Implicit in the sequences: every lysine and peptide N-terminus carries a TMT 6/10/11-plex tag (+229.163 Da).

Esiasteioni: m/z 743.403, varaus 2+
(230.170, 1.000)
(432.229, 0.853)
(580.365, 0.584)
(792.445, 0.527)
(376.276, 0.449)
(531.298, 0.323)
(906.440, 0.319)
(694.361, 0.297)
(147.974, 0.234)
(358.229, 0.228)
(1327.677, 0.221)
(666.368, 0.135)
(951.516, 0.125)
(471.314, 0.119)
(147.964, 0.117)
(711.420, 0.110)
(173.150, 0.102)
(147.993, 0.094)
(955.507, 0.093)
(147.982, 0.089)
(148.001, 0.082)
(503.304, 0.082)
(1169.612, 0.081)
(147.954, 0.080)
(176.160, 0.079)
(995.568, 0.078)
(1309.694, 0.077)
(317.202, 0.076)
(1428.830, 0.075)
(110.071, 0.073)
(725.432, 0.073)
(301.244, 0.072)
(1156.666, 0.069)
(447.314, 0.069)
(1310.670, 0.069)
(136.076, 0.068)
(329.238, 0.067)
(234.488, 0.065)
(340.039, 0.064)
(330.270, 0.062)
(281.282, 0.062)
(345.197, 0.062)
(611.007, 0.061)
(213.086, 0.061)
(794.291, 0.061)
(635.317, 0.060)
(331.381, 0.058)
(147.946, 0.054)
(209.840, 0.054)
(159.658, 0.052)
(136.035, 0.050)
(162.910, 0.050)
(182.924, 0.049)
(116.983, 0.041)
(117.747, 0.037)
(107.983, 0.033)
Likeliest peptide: SDVYPDGFK
Certainty: 99%
Calculated mass: 1484.7917 Da | Share of listed intensity explained: 59% | Cleavages seen: 6 of 8 | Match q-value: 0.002 | Measured neutral mass: 1484.791 Da | Specificity: one end was not made by the enzyme | Order not shown by the fragments: P5-D6, G7-F8
Fragment ions:
| m/z | ion |
|---|---|
| 136.076 | imm(Y) |
| 213.086 | int PD |
| 230.170 | cleaved tag |
| 317.202 | b1 |
| 376.276 | y1 |
| 432.229 | b2 |
| 503.304 | a3 |
| 531.298 | b3 |
| 580.365 | y3 |
| 666.368 | a4 |
| 694.361 | b4 |
| 792.445 | y5 |
| 906.440 | b6 |
| 955.507 | y6 |
| 1169.612 | y8 |

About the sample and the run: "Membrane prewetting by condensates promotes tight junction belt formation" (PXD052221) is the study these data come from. The sample was obtained from Canis lupus familiaris. Sample details: strain: MDCK-II. enzyme=trypsin. Spectra from Orbitrap Fusion Lumos.